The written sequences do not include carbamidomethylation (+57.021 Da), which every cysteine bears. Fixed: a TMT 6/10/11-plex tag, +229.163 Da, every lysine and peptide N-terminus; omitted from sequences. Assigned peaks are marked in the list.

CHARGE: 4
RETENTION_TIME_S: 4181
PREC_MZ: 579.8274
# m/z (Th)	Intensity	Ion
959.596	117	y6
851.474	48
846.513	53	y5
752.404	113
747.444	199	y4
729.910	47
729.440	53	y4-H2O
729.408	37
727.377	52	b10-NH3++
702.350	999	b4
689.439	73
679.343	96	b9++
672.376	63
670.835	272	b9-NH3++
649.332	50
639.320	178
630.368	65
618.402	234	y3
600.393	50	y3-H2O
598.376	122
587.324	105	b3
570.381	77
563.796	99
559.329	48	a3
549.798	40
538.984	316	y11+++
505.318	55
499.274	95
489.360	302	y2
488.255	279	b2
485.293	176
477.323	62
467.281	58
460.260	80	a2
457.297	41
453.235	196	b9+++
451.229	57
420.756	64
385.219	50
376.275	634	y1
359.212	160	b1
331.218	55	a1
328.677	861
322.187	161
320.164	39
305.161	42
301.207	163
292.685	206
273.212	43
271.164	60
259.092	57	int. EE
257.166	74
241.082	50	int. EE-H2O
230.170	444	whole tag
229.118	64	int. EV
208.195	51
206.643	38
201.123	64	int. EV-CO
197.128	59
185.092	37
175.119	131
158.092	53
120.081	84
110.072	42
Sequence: EEVDVRREDLVEEIK (0.99)
Mods: only the fixed ones
Elemental formula: C94[13C]8H172N24[15N]2O34
Mass error: +2.9 ppm
Matched intensity: 57%
Bonds covered: 10 of 14
Species: Homo sapiens
Precursor neutral mass: 2315.280 Da

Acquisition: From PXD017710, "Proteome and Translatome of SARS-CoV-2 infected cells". Material from Homo sapiens was analysed. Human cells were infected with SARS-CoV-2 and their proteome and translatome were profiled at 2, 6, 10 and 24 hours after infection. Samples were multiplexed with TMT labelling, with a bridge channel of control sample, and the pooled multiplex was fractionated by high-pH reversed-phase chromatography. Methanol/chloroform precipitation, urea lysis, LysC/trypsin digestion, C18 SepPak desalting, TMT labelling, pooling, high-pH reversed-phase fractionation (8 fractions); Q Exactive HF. The digest was prepared with trypsin. Instrument: Q Exactive HF (fragmentation by HCD).